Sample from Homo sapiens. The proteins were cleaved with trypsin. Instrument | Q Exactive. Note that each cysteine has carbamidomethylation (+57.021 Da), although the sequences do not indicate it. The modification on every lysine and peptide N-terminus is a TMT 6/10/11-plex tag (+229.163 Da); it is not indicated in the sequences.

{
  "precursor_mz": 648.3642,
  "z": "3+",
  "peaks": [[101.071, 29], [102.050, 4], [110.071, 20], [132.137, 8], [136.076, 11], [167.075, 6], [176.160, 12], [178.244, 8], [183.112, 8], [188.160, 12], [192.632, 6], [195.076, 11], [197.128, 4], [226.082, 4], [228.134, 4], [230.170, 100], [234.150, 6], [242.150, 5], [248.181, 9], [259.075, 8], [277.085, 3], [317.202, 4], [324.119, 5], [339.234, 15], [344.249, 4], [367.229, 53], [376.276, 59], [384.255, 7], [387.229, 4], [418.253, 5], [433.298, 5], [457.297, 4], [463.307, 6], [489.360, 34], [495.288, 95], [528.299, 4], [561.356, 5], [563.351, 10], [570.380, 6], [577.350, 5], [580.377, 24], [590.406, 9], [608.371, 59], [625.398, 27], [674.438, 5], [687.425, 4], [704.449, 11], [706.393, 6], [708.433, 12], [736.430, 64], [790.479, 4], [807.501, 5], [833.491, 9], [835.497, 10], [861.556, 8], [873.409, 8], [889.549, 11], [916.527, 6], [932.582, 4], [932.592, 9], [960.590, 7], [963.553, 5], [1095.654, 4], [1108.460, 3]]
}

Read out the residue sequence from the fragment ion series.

The precursor at m/z 648.3642, charge 3+, has a neutral mass of 1942.071 Da.

The y ladder begins at 19.018 (water plus a proton) and is read from the C-terminus:
y1 376.276: +357.258 = K(+229.16)
y2 489.360: +113.084 = L/I
y3 590.406: +101.046 = T
y4 704.449: +114.043 = N
y5 833.491: +129.042 = E
Delta (MH+ - last y): 1109.59 = a stretch of undetermined residues

b ladder as read from the N-terminus, with a proton (1.007) as the base:
b1 367.229: +366.222 = H with the terminal +229.16
b2 495.288: +128.059 = Q
b3 608.371: +113.083 = L/I
b4 736.430: +128.059 = Q
b5 835.497: +99.067 = V
b6 963.553: +128.056 = Q

Across the two ladders, b 963.553 to the complement of y 833.491: 147.04 = M(+15.99)

Matched to HQLQVQM[Oxidation]ENTLK, 1942.071 Da calc. Note that the steps do not separate L from I.

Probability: 0.99
Annotated peaks:
ion	m/z
imm(Q)	101.071
imm(H)	110.071
int QV	228.134
whole tag	230.170
int QL	242.150
int M[Oxidation]E-H2O	259.075
int M[Oxidation]E	277.085
a1	339.234
b1	367.229
y1	376.276
b5^2+	418.253
y2	489.360
b2	495.288
a3	580.377
y3	590.406
b3	608.371
y4-NH3	687.425
y4	704.449
a4	708.433
b4	736.430
a5	807.501
y5	833.491
b5	835.497
y6-CH4SO	916.527
b6	963.553